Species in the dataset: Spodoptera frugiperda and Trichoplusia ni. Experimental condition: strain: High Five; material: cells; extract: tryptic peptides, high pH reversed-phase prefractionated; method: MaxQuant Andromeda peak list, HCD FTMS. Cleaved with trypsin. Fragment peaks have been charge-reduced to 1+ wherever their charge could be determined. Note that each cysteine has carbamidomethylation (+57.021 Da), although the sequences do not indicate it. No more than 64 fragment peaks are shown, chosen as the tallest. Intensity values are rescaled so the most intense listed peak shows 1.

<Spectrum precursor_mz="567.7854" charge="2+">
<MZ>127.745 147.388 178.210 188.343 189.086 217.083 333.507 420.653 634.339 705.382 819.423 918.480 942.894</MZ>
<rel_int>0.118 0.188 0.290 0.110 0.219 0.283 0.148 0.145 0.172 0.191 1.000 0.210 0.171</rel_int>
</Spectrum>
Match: DTVNATVDATK
Reliability: probable
Modifications: none | Elemental formula: C46H79N13O20 | Calculated mass: 1133.5564 Da | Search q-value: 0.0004 | From protein: Perilipin-4-like isoform X1 (LOC113502218, A0A7E5WFK9) | Residues: 964-974 | Species: Trichoplusia ni | Order taken from the database: D1-T2, T6-K11
Labelled peaks: y6 634.339; y7 705.382; y8 819.423; y9 918.480; b2 217.083; a2 189.086